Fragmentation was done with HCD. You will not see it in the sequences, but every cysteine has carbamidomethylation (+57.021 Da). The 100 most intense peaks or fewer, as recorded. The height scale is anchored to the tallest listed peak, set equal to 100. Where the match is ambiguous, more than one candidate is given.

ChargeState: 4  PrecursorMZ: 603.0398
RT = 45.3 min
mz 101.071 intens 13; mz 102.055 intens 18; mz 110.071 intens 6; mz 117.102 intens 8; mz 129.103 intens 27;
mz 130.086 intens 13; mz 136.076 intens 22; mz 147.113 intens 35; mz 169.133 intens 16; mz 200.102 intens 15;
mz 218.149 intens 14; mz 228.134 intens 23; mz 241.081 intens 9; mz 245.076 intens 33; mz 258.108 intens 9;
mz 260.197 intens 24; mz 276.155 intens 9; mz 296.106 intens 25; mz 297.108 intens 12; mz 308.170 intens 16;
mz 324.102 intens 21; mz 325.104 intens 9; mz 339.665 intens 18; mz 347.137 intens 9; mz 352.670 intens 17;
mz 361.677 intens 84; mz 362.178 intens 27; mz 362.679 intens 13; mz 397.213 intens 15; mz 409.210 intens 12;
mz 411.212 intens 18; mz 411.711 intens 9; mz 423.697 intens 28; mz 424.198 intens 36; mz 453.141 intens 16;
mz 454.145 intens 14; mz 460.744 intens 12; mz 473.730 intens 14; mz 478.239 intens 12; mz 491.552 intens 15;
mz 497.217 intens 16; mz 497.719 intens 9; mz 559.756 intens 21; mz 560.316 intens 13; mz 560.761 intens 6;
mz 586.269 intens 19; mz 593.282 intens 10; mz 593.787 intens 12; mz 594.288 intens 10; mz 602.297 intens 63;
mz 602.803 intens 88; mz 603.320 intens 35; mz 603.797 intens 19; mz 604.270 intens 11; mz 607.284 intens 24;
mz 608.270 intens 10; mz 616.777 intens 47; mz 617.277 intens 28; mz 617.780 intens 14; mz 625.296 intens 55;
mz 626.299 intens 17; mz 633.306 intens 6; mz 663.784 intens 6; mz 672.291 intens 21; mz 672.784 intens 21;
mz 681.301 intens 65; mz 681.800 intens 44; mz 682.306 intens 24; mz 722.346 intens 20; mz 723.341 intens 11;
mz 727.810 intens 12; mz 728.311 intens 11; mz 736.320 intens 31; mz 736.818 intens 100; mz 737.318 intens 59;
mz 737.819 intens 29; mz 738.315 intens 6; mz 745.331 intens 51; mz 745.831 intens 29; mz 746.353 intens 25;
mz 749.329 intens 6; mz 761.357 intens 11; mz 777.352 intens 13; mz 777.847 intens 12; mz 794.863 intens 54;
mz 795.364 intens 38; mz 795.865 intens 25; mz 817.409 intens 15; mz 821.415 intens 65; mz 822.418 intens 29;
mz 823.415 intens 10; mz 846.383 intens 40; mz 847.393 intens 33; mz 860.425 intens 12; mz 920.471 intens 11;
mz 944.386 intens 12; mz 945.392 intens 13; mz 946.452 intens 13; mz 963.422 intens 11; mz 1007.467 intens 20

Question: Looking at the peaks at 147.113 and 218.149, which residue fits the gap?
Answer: Gap 71.036: alanine (A), residue mass 71.037.

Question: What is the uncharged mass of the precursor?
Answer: A neutral mass of 2408.130 Da follows from (m/z − 1.00728) × 4.

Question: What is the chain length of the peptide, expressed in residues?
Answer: Residue count: 23.

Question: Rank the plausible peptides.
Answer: AVHSTEPVVQENGDEAGEGREAK
Assignment confidence: 99%

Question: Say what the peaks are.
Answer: 736.818 = y14-NH3++, 361.677 = b7++, 821.415 = b8+, 681.301 = y13++, 737.318 = y14-NH3++ isotope, 625.296 = b6+, 794.863 = y15++, 745.331 = y14++, 616.777 = y12++, 681.800 = y13++ isotope, 795.364 = y15++ isotope, 147.113 = y1+, 245.076 = DE internal, 736.320 = y14-H2O++, 737.819 = y14-NH3++ 2nd isotope, 745.831 = y14++ isotope, 822.418 = b8+ isotope, 617.277 = y12++ isotope, 362.178 = b7++ isotope, 129.103 = y1-H2O+, 795.865 = y15++ 2nd isotope, 607.284 = b6-H2O+, 682.306 = y13++ 2nd isotope, 228.134 = VQ internal, 672.784 = y13-NH3++, 559.756 = y11++, 672.291 = y13-H2O++, 722.346 = b7+, 102.055 = immonium E, 411.212 = b8++, 352.670 = b7-H2O++, 626.299 = b6+ isotope, 308.170 = b3+, 497.217 = y14+++, 817.409 = y8+, 473.730 = y9++, 218.149 = y2+, 617.780 = y12++ 2nd isotope, 362.679 = b7++ 2nd isotope, 101.071 = immonium Q, 946.452 = y9+, 130.086 = y1-NH3+, 945.392 = b19-NH3++, 560.316 = y5+, 460.744 = b9++, 478.239 = b5-H2O+, 409.210 = y8++, 920.471 = b9+, 823.415 = b8+ 2nd isotope, 608.270 = y12-NH3++, 411.711 = b8++ isotope, 258.108 = QE internal, 738.315 = y14-NH3++ 3rd isotope, 110.071 = immonium H

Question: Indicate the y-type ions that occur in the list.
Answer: y1, y2, y5, y8, y9, y11, y12, y13, y14 and y15.

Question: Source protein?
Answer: Vigilin (HDLBP, Q00341), residues 916 to 938.

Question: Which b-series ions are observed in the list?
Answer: b3, b6, b7, b8 and b9.